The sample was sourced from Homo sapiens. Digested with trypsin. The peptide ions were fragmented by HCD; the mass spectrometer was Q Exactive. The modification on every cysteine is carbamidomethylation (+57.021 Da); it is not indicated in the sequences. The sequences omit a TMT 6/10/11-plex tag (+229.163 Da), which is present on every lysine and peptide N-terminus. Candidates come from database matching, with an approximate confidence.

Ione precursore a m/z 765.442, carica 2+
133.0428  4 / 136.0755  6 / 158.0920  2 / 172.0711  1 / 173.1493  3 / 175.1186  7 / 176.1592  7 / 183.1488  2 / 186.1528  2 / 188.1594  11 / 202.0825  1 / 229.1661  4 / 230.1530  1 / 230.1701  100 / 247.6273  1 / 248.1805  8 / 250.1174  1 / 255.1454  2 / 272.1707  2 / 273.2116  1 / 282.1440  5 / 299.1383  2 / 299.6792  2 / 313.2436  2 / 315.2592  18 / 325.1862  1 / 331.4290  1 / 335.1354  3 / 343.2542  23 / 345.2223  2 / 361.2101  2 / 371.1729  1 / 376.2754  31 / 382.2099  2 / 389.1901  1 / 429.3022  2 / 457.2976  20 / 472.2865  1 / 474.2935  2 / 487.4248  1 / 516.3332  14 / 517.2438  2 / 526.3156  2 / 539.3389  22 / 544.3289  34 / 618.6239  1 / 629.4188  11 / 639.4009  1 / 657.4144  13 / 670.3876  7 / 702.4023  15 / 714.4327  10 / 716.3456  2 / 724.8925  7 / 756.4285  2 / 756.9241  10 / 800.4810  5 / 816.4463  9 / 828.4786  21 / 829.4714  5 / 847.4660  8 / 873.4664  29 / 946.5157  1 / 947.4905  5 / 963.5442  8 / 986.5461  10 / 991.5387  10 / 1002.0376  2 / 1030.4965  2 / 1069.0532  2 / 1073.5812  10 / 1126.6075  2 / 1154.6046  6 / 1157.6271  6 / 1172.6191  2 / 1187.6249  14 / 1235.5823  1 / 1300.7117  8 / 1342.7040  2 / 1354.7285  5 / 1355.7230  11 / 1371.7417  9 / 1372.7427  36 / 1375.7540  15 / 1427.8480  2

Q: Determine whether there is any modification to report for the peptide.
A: None to report.

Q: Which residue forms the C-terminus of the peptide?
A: Lysine (K).

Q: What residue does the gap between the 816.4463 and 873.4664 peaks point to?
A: The difference is 57.0201, which corresponds to glycine (G), residue mass 57.0215.

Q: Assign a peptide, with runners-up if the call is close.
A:
* LNSIGNYYK (0.99)

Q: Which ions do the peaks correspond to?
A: 136.08 -> immonium Y | 172.07 -> internal GN | 202.08 -> internal NS | 230.17 -> whole tag | 315.26 -> a1 | 335.14 -> internal GNY | 343.25 -> b1 | 376.28 -> y1 | 429.30 -> a2 | 457.30 -> b2 | 516.33 -> a3 | 526.32 -> b3-H2O | 539.34 -> y2 | 544.33 -> b3 | 629.42 -> a4 | 639.40 -> b4-H2O | 657.41 -> b4 | 702.40 -> y3 | 714.43 -> b5 | 756.43 -> precursor-H2O^2+ | 756.92 -> precursor-NH3^2+ | 800.48 -> a6 | 816.45 -> y4 | 828.48 -> b6 | 873.47 -> y5 | 963.54 -> a7 | 986.55 -> y6 | 991.54 -> b7 | 1073.58 -> y7 | 1126.61 -> a8 | 1154.60 -> b8 | 1187.62 -> y8

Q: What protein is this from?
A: Delta(24)-sterol reductase (DHCR24, Q15392), residues 293 to 301.

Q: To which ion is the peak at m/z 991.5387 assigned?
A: Ion: b7. m/z: 991.5387. Corresponds to the first 7 residues (LNSIGNY), charge 1+.

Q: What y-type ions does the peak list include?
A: y1, y2, y3, y4, y5, y6, y7 and y8.

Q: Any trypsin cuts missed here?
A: Missed sites: 0.